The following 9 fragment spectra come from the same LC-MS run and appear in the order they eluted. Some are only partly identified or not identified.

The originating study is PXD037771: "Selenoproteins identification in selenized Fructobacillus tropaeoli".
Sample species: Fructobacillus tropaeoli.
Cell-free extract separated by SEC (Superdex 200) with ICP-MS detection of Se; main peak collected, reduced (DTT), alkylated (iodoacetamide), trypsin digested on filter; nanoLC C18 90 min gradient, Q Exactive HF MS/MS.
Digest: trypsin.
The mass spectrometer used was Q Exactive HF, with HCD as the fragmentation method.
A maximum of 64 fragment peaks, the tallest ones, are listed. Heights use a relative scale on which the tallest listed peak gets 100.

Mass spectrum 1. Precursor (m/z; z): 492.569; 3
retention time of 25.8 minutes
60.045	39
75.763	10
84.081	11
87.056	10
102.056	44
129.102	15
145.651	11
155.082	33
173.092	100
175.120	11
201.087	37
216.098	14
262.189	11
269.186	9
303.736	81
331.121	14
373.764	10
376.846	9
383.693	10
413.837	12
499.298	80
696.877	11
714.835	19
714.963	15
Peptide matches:
  AENTDM(+15.99)NGKPINR, tentative, 55%
  something else, tentative, 45%
Fragment matches:
60.045	39 <none>
75.763	10 <none>
84.081	11 <imm K-NH3>
87.056	10 <imm N>
102.056	44 <imm E>
129.102	15 <none>
145.651	11 <none>
155.082	33 <none>
173.092	100 <a2>
175.120	11 <y1>
201.087	37 <b2>
216.098	14 <none>
262.189	11 <none>
269.186	9 <none>
303.736	81 <none>
331.121	14 <none>
373.764	10 <none>
376.846	9 <none>
383.693	10 <none>
413.837	12 <none>
499.298	80 <y4>
696.877	11 <none>
714.835	19 <none>
714.963	15 <none>

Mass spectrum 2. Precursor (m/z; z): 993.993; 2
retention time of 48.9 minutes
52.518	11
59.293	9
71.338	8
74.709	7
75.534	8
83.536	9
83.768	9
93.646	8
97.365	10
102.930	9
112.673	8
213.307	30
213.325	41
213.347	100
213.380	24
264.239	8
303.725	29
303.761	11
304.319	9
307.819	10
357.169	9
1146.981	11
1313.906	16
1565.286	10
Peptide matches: unidentified

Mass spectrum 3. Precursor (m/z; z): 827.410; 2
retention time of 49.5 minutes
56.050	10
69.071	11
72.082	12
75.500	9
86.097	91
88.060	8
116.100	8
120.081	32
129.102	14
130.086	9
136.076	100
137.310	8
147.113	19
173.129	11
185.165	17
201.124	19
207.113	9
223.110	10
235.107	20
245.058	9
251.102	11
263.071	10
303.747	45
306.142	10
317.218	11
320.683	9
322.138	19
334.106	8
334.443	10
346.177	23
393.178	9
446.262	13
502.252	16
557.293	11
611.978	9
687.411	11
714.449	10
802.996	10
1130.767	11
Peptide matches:
  ISYAADM(+15.99)AQLQEGLK, fairly confident, 90%
Modifications: oxidation on M7
Calculated monoisotopic mass: 1652.8080 Da
Matched intensity: 63%
Fragment matches:
56.050	10 <none>
69.071	11 <none>
72.082	12 <none>
75.500	9 <none>
86.097	91 <imm L/I>
88.060	8 <none>
116.100	8 <none>
120.081	32 <none>
129.102	14 <y1-H2O>
130.086	9 <y1-NH3>
136.076	100 <imm Y>
137.310	8 <none>
147.113	19 <y1>
173.129	11 <a2>
185.165	17 <none>
201.124	19 <b2>
207.113	9 <internal YA-CO>
223.110	10 <internal SY-CO>
235.107	20 <internal YA>
245.058	9 <none>
251.102	11 <internal SY>
263.071	10 <internal DM(+15.99)>
303.747	45 <none>
306.142	10 <none>
317.218	11 <y3>
320.683	9 <none>
322.138	19 <internal SYA>
334.106	8 <internal ADM(+15.99)>
334.443	10 <none>
346.177	23 <b3-H2O>
393.178	9 <internal SYAA>
446.262	13 <y4>
502.252	16 <none>
557.293	11 <y5-NH3>
611.978	9 <none>
687.411	11 <y6>
714.449	10 <none>
802.996	10 <none>
1130.767	11 <none>

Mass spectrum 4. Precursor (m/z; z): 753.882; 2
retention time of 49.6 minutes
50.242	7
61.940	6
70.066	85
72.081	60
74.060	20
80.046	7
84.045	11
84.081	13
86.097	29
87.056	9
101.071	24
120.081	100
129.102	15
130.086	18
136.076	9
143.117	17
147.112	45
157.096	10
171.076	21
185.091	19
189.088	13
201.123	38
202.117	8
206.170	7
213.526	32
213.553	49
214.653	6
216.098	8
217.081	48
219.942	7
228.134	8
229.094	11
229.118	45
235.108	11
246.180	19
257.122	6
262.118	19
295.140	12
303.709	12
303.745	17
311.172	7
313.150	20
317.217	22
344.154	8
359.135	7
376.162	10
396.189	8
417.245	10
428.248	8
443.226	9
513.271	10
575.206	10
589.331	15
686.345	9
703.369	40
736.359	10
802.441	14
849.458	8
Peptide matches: unassigned

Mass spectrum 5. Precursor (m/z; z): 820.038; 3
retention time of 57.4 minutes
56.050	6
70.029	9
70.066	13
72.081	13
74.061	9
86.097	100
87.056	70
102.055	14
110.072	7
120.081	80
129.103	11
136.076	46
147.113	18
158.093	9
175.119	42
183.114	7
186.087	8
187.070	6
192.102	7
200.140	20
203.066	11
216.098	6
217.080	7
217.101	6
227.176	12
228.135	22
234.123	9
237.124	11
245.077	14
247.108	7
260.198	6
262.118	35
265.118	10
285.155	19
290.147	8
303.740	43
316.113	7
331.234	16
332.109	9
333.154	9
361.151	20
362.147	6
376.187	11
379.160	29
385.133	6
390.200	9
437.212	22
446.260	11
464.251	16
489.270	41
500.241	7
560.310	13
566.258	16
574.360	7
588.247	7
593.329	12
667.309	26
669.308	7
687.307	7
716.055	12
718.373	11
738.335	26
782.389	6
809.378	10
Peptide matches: no peptide assigned

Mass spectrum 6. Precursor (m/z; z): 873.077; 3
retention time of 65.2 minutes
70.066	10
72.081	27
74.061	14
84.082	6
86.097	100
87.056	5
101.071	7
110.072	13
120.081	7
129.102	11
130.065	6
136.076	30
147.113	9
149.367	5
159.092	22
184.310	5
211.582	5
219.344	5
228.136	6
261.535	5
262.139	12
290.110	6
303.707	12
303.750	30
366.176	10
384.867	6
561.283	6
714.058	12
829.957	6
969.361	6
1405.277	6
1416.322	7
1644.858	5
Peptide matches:
  VEHVNNGSYTAINWNDIEDALDK, tentative, 60%
  something else, tentative, 40%
Fragment matches:
70.066	10 <none>
72.081	27 <imm V>
74.061	14 <y1²⁺>
84.082	6 <imm K-NH3>
86.097	100 <imm L/I>
87.056	5 <imm N>
101.071	7 <none>
110.072	13 <imm H>
120.081	7 <none>
129.102	11 <y1-H2O>
130.065	6 <none>
136.076	30 <imm Y>
147.113	9 <y1>
149.367	5 <none>
159.092	22 <imm W>
184.310	5 <none>
211.582	5 <none>
219.344	5 <none>
228.136	6 <internal IN>
261.535	5 <none>
262.139	12 <y2>
290.110	6 <none>
303.707	12 <none>
303.750	30 <none>
366.176	10 <b3>
384.867	6 <none>
561.283	6 <y5>
714.058	12 <none>
829.957	6 <none>
969.361	6 <none>
1405.277	6 <none>
1416.322	7 <none>
1644.858	5 <none>

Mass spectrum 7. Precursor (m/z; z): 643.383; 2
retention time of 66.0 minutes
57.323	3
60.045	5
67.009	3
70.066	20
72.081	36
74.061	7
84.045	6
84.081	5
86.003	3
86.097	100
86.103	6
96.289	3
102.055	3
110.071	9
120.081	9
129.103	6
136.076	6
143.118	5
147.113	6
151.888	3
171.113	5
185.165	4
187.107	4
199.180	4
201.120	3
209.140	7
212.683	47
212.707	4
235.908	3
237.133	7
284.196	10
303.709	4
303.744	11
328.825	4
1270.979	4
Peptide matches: unknown

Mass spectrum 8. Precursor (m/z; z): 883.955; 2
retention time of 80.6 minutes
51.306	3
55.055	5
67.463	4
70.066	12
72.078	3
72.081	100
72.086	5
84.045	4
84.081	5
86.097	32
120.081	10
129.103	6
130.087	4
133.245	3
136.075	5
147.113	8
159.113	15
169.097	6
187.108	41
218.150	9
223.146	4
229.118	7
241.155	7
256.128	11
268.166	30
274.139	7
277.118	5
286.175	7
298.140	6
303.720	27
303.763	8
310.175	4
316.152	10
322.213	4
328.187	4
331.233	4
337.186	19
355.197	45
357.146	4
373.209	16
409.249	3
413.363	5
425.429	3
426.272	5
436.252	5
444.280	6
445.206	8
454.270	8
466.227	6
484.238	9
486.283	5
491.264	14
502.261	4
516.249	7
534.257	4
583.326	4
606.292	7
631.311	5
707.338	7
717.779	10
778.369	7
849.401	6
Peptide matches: unknown

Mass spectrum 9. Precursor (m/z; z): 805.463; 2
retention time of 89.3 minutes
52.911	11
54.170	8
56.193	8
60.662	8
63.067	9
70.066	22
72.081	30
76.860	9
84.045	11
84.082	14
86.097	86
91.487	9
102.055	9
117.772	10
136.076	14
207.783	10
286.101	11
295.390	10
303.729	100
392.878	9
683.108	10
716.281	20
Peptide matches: unknown